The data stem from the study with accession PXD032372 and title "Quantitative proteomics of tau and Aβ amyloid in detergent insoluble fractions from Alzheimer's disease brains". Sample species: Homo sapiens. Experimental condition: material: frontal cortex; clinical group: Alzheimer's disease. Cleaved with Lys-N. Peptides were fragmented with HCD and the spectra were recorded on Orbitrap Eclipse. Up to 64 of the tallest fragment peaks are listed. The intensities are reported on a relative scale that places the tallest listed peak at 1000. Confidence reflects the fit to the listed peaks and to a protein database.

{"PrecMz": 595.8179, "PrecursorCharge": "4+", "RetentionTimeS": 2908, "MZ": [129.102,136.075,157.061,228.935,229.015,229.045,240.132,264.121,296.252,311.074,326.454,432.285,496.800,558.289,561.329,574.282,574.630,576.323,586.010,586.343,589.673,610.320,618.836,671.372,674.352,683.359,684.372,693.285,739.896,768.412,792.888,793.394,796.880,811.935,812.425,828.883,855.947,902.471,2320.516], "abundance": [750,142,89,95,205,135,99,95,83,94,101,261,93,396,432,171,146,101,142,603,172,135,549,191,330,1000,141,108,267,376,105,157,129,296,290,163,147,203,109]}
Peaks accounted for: 432.285 is y7^2+ | 496.800 is y8^2+ | 558.289 is b5 | 561.329 is y9^2+ | 610.320 is y10-NH3^2+ | 618.836 is y10^2+ | 671.372 is b6 | 674.352 is y11-H2O^2+ | 683.359 is y11^2+ | 684.372 is y18^3+ | 739.896 is y12^2+ | 768.412 is y13^2+ | 811.935 is y14^2+ | 902.471 is b9
Candidates, best first:
* KSNIDISSGLEDEEPKRPLPR: 99%
Modifications: none | Calculated monoisotopic mass: 2379.2394 Da | Precursor error: +1.3 ppm | Intensity explained: 51% | Cleavages seen: 11 of 20 | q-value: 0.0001 | Source protein: Membrane-associated phosphatidylinositol transfer protein 3 (PITPNM3, Q9BZ71) | Stretches of unproven order: K1-N3, I4-D5, P15-R21